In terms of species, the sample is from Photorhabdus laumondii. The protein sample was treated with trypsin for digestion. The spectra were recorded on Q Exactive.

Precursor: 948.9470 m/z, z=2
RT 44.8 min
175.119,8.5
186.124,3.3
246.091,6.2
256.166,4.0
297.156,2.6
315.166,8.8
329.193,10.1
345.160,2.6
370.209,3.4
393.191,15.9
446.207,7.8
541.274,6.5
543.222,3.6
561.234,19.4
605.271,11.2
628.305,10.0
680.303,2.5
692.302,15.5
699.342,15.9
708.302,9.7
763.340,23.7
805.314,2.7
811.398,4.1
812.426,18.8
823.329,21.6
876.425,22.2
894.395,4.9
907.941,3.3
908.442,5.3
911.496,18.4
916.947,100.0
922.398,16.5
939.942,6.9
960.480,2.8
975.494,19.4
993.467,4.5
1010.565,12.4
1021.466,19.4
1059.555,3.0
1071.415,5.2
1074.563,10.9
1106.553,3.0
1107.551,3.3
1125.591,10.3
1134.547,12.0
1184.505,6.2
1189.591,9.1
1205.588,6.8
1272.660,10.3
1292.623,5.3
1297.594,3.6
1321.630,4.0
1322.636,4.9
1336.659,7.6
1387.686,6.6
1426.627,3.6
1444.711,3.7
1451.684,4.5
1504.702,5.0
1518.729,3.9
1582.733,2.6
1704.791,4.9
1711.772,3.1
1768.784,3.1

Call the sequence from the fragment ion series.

The precursor ion (m/z 948.9470, charge 2+) has a neutral mass of 1895.879 Da.

From the C-terminus, the y series, with water plus one proton (19.018) as its origin:
y1 175.119: +156.101 = R
y3 393.191: +218.072 = possibly A + M(+15.99), or M + S
y5 605.271: +212.080 = possibly D + P
y6 692.302: +87.031 = S
y7 763.340: +71.038 = A
y8 876.425: +113.085 = L/I
y9 975.494: +99.069 = V
y10 1074.563: +99.069 = V
y11 1189.591: +115.028 = D
y12 1336.659: +147.068 = F
y13 1451.684: +115.025 = D
y14 1582.733: +131.049 = M
y15 1711.772: +129.039 = E
y16 1768.784: +57.012 = G
Intact peptide (MH+) less the final y ion: 128.10 = K

Series: b; read from: N-terminus; start: a proton (1.007):
b2 186.124: +185.117 = possibly G + K
b3 315.166: +129.042 = E
b4 446.207: +131.041 = M
b5 561.234: +115.027 = D
b6 708.302: +147.068 = F
b7 823.329: +115.027 = D
b8 922.398: +99.069 = V
b9 1021.466: +99.068 = V
b10 1134.547: +113.081 = L/I
b11 1205.588: +71.041 = A
b12 1292.623: +87.035 = S
b14 1504.702: +212.079 = possibly D + P
Step from the last b ion to MH+ less water: 374.17 = an open gap

What the steps support is KGEMDFDVVLAS<212.079><218.072>R; they leave the rest open. L is written for L/I.

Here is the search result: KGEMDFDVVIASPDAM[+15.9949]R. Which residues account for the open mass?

- PD: calculated 212.080, observed 212.079
- AM[+15.9949]: calculated 218.073, observed 218.072
Whole peptide: calculated 1895.876 Da, measured 1895.879.

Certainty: confident
Marked peaks: precursor-CH4SO++ (916.947) | y7 (763.340) | y8 (876.425) | b7 (823.329) | y9 (975.494) | b5 (561.234) | b9 (1021.466) | y8-CH4SO (812.426) | y9-CH4SO (911.496) | b8 (922.398) | y3 (393.191) | y7-CH4SO (699.342) | y6 (692.302) | y10-CH4SO (1010.565) | b10 (1134.547) | y5 (605.271) | y10 (1074.563) | y11-CH4SO (1125.591) | y12-CH4SO (1272.660) | y3-CH4SO (329.193) | y6-CH4SO (628.305) | b6 (708.302) | y11 (1189.591) | b3 (315.166) | y1 (175.119) | b4 (446.207) | y12 (1336.659) | precursor-H2O++ (939.942) | b11 (1205.588) | y13-CH4SO (1387.686) | y5-CH4SO (541.274) | b12 (1292.623) | b14 (1504.702) | y16-CH4SO (1704.791) | a8 (894.395) | y13 (1451.684) | a9 (993.467) | y14-CH4SO (1518.729) | b5-H2O (543.222) | b2 (186.124) | a10 isotope (1107.551) | y16 (1768.784) | y15 (1711.772) | a10 (1106.553) | b7-H2O (805.314) | y14 (1582.733) | b3-H2O (297.156) | a6 (680.303)